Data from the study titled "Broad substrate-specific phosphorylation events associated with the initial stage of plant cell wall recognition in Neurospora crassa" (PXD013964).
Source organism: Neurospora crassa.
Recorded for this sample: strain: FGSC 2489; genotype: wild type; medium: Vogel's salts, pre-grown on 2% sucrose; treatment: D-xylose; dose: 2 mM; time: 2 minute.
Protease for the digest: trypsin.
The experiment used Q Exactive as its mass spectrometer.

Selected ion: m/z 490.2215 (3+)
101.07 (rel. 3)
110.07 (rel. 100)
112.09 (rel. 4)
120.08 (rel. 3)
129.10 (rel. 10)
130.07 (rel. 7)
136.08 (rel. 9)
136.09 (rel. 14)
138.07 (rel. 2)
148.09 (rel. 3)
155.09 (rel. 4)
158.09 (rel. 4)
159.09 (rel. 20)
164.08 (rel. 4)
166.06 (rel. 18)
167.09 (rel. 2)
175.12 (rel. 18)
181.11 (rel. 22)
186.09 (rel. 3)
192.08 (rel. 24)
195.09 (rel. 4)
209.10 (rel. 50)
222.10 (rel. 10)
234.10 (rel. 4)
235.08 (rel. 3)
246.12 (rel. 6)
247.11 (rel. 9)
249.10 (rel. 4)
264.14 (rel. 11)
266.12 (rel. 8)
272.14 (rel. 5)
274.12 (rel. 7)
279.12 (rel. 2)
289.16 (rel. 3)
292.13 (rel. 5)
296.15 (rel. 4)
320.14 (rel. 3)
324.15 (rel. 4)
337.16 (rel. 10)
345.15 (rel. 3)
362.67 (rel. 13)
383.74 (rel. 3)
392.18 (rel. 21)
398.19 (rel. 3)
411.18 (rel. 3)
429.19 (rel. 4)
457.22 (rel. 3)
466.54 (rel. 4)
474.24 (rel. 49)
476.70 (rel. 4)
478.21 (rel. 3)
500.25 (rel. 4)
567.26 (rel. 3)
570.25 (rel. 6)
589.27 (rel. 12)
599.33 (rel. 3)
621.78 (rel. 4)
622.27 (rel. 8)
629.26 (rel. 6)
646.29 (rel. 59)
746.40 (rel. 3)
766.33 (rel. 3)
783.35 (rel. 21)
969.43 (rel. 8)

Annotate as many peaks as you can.
immonium Q (101.07) | immonium H (110.07) | immonium R-NH3 (112.09) | immonium Y (136.08) | y1-NH3 (158.09) | immonium W (159.09) | HG-CO internal (167.09) | y1 (175.12) | a2 (181.11) | GQ internal (186.09) | HG internal (195.09) | b2 (209.10) | QY-CO internal (264.14) | HQ internal (266.12) | y2-NH3 (272.14) | y2 (289.16) | QY internal (292.13) | WH-CO internal (296.15) | b3-NH3 (320.14) | WH internal (324.15) | b3 (337.16) | y7^2 (392.18) | HQY internal (429.19) | y4-NH3 (457.22) | y11^3 (466.54) | y4 (474.24) | y8-NH3^2 (476.70) | QYW internal (478.21) | y5 (589.27) | y10-H2O^2 (621.78) | y10-NH3^2 (622.27) | y6-NH3 (629.26) | y6 (646.29) | y7-NH3 (766.33) | y7 (783.35) | y8 (969.43)

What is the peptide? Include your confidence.
AHQYWHGDGQNR, probability 99%